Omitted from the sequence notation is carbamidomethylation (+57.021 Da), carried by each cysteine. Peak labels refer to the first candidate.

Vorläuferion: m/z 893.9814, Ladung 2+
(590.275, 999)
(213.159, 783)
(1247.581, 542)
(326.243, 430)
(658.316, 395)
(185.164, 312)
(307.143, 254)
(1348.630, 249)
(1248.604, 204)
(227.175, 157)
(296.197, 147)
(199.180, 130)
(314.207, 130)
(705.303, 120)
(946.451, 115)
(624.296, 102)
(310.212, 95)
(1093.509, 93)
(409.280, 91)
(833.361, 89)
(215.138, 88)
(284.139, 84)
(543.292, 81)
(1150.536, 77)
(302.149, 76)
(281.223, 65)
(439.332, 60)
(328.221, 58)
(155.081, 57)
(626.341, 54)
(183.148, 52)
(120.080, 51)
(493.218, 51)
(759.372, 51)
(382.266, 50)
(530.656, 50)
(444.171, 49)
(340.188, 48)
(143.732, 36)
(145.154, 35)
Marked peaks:
307.143  y2
493.218  y3
590.275  y4
705.303  y5
833.361  y6
946.451  y7
1093.509  y8
1150.536  y9
1247.581  y10
624.296  y10^2+
1348.630  y11
213.159  b2
326.243  b3
439.332  b4
185.164  a2
155.081  int(PG)
199.180  int(LL-CO)
215.138  int(IT)
227.175  int(LL)
284.139  int(PW)
302.149  int(PGF)
310.212  int(LIT-H2O)
328.221  int(LIT)
444.171  int(PWC)
543.292  int(PGFLQ)
658.316  int(PGFLQD)
120.080  immonium F
Call: VLLITPGFLQDPWCK (confidence 0.99)
Mass error: -0.3 ppm | Intensity explained: 85% | Backbone bonds with an ion: 12 of 14 | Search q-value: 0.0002 | Order not shown by the fragments: V1-L2, C14-K15

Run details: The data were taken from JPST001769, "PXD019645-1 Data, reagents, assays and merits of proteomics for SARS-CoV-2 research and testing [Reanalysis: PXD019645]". Peptides were generated by digestion with trypsin. Analysis was carried out on Orbitrap Fusion Lumos.